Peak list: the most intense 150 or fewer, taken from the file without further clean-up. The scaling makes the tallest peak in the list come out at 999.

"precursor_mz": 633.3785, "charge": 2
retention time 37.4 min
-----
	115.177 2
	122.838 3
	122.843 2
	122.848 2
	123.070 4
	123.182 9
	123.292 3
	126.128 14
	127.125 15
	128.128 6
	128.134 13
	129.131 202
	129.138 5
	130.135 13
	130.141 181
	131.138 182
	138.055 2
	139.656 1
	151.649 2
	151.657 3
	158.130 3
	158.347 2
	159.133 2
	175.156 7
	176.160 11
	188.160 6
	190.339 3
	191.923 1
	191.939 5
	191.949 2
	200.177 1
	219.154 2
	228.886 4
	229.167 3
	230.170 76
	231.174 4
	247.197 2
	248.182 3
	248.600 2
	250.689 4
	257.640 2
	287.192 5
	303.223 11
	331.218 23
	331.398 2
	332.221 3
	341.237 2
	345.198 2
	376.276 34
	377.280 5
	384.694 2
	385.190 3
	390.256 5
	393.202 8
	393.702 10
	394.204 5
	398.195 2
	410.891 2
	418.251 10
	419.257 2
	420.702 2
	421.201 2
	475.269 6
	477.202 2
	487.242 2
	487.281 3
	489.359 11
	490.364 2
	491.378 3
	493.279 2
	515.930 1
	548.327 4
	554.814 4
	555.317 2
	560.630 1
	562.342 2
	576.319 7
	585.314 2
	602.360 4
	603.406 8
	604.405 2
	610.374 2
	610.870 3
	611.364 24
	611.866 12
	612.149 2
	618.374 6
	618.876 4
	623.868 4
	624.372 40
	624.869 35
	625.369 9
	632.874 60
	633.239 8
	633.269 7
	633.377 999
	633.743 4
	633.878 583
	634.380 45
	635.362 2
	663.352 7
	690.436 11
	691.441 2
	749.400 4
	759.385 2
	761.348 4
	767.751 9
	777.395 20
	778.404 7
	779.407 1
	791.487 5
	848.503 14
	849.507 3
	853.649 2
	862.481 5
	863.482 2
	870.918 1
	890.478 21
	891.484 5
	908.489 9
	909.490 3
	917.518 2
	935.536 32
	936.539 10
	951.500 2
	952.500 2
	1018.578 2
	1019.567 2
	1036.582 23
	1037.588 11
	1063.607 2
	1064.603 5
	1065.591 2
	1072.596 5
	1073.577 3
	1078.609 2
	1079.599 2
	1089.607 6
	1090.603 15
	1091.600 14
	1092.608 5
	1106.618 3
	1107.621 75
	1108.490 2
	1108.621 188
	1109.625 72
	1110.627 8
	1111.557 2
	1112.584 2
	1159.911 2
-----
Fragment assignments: y1 +K(tmt) (376.276); y2 +L (489.359); y3 +N (603.406); y4 +S (690.436); y5 +T (791.487); y6 +G (848.503); y7 +S (935.536); b1 +(tmt)-T (331.218); b2 +S (418.251); b3 +G (475.269); b4 +T (576.319); b5 +S (663.352); b6 +N (777.395); b7 +L (890.478); y7-H2O (917.518); b6-H2O (759.385); a1 (303.223); a2 (390.256); a4 (548.327); a6 (749.400); a7 (862.481); precursor-H2O(2+) (624.372); precursor(2+) (633.377); intact tag (230.170); reporter ion (126.128); reporter ion (127.125); reporter ion (128.128); reporter ion (128.134); reporter ion (129.131); reporter ion (129.138); reporter ion (130.135); reporter ion (130.141); reporter ion (131.138); intact tag+i (231.174); b1+i (332.221); y1+i (377.280); b2+i (419.257); y2+i (490.364); y3+i (604.405); precursor-H2O(2+)+i (624.869); precursor-H2O(2+)+2i (625.369); precursor(2+)+i (633.878); precursor(2+)+2i (634.380); y4+i (691.441); b6+i (778.404); b6+2i (779.407); y6+i (849.507); a7+i (863.482); b7+i (891.484); y7+i (936.539)
Peptide call: (tmt)-TSGTSNLK(tmt)
Probability correct: 0.99
Not ruled out: -
Mass error: +2.5 ppm | Bonds covered: 7 of 7 | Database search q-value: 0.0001 | Taxon: Lacticaseibacillus rhamnosus | Measured neutral mass: 1264.742 Da | Residues the ladder does not order: none

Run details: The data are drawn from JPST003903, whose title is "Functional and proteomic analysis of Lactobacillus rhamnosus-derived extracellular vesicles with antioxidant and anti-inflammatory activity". Material from Lacticaseibacillus rhamnosus was analysed. Recorded for this sample: strain: BS-Pro-8 (KCTC 15876BP); material: bacterial vesicles (extracellular vesicles and cell-derived vesicles, pooled); method: TMT 6-plex, nano-LC C18, Orbitrap Exploris 480; tmt channels: extracellular vesicles and cell-derived vesicles. Enzyme used for proteolysis: trypsin. Fragmentation technique: HCD.